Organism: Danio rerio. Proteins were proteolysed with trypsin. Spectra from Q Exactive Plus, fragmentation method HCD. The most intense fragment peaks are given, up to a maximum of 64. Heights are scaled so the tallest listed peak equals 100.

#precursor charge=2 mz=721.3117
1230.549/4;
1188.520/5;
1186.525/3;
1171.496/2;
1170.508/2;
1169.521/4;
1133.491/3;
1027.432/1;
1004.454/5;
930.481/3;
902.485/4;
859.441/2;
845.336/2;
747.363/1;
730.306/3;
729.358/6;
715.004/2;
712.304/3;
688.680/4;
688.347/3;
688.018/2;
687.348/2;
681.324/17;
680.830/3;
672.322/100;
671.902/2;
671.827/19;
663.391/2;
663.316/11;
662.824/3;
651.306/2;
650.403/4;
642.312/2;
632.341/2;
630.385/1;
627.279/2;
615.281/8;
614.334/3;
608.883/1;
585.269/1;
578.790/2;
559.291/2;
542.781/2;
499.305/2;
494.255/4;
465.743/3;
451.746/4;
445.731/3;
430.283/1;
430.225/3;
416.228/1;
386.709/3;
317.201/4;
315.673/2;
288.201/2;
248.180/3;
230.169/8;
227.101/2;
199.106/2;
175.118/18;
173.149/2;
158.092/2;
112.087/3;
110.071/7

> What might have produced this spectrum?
{"(+229.16)-SLS(+79.97)DDTHSDR": 0.99}

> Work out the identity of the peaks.
110.07 is H immonium; 112.09 is R-NH3 immonium; 158.09 is y1-NH3; 175.12 is y1; 230.17 is tag ion; 317.20 is b1; 430.28 is b2; 499.31 is b3-H3PO4; 585.27 is b9-H3PO4++; 614.33 is b4-H3PO4; 615.28 is y5; 672.32 is p-H3PO4++; 712.30 is b4; 729.36 is b5-H3PO4; 730.31 is y6; 845.34 is y7; 1027.43 is y9-H3PO4; 1169.52 is b9-H3PO4

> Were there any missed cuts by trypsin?
None present.